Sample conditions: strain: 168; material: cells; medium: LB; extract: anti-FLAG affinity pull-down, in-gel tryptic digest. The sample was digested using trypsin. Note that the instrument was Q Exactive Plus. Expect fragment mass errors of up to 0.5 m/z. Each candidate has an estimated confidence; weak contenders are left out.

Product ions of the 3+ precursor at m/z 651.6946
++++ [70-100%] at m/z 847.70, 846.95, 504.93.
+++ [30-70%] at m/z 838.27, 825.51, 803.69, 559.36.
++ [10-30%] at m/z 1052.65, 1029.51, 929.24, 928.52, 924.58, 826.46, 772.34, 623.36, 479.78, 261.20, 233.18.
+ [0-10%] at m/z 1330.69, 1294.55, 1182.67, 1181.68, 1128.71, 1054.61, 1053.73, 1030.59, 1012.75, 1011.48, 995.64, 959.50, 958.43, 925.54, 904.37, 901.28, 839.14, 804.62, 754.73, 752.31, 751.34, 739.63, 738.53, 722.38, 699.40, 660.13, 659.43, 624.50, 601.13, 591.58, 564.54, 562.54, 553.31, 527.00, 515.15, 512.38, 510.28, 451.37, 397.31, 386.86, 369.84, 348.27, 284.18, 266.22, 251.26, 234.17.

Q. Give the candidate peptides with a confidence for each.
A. {"PYSPTLLEGAVSDILLHK": "99%"}

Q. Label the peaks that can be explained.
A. {"a2": 233.18, "b2": 261.20, "y2-H2O": 266.22, "y2": 284.18, "b3": 348.27, "y6^2": 369.84, "y3": 397.31, "b9^2": 479.78, "y4": 510.28, "y10^2": 527.00, "y11^2": 591.58, "y5": 623.36, "y5+i": 624.50, "b6": 659.43, "b14^2": 722.38, "y6": 738.53, "b7": 772.34, "y15^2": 803.69, "y7": 825.51, "y7+i": 826.46, "y16-H2O^2": 838.27, "y16^2": 846.95, "y8": 924.58, "y8+i": 925.54, "y17^2": 928.52, "b9": 958.43, "y9": 995.64, "b10": 1029.51, "b10+i": 1030.59, "y10": 1052.65, "y10+i": 1053.73, "b11": 1128.71, "y11": 1181.68, "y11+i": 1182.67, "b13": 1330.69}

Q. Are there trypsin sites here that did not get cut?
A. No missed sites.

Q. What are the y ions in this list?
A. y2, y3, y4, y5, y6, y7, y8, y9, y10, y11, y15, y16 and y17.

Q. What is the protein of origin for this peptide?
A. IrrE N-terminal-like domain-containing protein (Q84BM7), residues 2 to 19.